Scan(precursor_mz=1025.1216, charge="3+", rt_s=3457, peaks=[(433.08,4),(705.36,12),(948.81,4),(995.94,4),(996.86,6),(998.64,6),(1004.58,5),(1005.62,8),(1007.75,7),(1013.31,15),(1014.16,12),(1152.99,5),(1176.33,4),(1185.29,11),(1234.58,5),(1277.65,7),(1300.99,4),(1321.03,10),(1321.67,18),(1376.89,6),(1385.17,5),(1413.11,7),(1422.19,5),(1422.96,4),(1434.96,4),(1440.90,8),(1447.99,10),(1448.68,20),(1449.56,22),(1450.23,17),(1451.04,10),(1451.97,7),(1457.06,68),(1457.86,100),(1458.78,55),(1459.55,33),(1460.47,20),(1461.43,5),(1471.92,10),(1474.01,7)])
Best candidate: [TMTpro]-QSSYGQQSYNNQGQQNTESSGGQGGR with a sodium ion in place of a proton (+21.982 Da) (unlocalised) (confidence 0.40); else none of these (confidence 0.60)
Precursor neutral mass: 3072.343 Da
Assignments: {"1450.23": "b25++", "705.36": "y8", "1185.29": "b18++", "1321.03": "y25++", "1277.65": "y24++", "433.08": "b1", "995.94": "y19++"}

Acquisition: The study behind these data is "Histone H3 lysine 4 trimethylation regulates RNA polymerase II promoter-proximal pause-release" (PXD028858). Organism of origin: Mus musculus. The sample: strain: E14 embryonic stem cells, DPY30-mAID; material: cells; extract: immunoprecipitate; mixed conditions: vehicle (DMSO) 0 h and auxin 8 h; anti-RNA polymerase II and IgG control pull-downs. The proteins underwent trypsin digestion. MS instrument: Orbitrap Fusion Lumos | fragmentation: CID. Expect fragment mass errors of up to 0.5 m/z.